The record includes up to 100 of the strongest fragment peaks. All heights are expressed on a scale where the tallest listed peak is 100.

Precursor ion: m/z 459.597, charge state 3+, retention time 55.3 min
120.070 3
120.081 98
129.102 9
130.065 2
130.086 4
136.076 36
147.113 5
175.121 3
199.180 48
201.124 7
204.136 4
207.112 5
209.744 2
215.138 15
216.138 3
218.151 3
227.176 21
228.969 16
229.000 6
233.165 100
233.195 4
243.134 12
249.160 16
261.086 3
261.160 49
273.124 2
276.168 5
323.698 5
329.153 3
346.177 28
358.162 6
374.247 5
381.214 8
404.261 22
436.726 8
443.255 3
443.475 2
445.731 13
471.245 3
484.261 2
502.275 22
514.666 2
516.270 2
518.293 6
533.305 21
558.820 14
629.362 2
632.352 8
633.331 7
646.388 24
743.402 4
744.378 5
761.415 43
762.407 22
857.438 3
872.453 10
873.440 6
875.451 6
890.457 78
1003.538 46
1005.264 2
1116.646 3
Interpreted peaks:
- a_2, 233.165
- immonium F, 120.081
- y_7, 890.457
- b_2, 261.160
- internal LL-28, 199.180
- y_8, 1003.538
- y_6, 761.415
- y_5, 646.388
- y_3, 404.261
- y_8^2+, 502.275
- internal LL, 227.176
- y_4, 533.305
- internal LE-28, 215.138
- y_9^2+, 558.820
- y_7^2+, 445.731
- internal LE, 243.134
- y_7-18, 872.453
- y_1-18, 129.102
- y_7-18^2+, 436.726
- y_10^2+, 632.352
- y_6^2+, 381.214
- y_7-17, 873.440
- internal LED, 358.162
- y_1, 147.113
- b_3, 374.247
- y_5^2+, 323.698
- y_1-17, 130.086
- y_6-18, 743.402
- internal LLED, 471.245
- y_5-17, 629.362
Match: IFLLEDLQ[Deamidated]TRK - 99%
Mods: deamidation on Q8 | Elemental formula: C63H105N15O19 | Monoisotopic mass: 1375.7711 Da | Share of listed intensity explained: 77% | Cleavages seen: 9 of 10

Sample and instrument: Sample details: organism: Metallosphaera javensis; material: whole cells; treatment: none (host monoculture). Proteins were digested with trypsin. Instrument and fragmentation method: Orbitrap Exploris 480, HCD.